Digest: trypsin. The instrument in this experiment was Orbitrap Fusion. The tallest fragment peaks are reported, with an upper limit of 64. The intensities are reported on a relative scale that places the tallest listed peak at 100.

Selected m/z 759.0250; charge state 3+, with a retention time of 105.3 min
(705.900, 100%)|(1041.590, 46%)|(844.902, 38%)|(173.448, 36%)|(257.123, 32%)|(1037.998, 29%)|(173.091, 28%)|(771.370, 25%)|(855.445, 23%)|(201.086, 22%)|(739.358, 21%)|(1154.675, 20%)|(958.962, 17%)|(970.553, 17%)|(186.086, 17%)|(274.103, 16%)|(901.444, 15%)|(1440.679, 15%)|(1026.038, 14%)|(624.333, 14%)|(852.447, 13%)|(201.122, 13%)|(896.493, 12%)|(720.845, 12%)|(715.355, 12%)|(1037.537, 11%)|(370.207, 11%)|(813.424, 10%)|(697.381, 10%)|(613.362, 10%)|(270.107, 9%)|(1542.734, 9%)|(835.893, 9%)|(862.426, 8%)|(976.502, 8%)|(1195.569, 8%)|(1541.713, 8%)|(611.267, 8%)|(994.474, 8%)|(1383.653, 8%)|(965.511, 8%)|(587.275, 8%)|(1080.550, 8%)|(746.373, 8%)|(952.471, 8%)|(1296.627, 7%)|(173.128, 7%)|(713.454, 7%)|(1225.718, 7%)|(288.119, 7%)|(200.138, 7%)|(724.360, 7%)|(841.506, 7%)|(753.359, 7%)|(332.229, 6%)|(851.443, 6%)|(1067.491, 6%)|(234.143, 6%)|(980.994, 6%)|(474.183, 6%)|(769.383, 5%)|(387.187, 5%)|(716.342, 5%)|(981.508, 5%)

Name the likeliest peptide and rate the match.
1) AESADIFTGSTDDLIDYEGKK | 99%

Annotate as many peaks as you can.
332.229 is y3+, 624.333 is y5+, 739.358 is y6+, 852.447 is y7+, 965.511 is y8+, 1080.550 is y9+, 1195.569 is y10+, 1296.627 is y11+, 1383.653 is y12+, 1440.679 is y13+, 720.845 is y13++, 1541.713 is y14+, 771.370 is y14++, 844.902 is y15++, 901.444 is y16++, 958.962 is y17++, 994.474 is y18++, 1037.998 is y19++, 201.086 is b2+, 288.119 is b3+, 474.183 is b5+, 587.275 is b6+, 835.893 is y15-H2O++, 270.107 is b3-H2O+, 173.091 is a2+, 753.359 is parent-NH3+++, 274.103 is internal SAD, 387.187 is internal SADI

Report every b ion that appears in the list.
b2, b3, b5 and b6.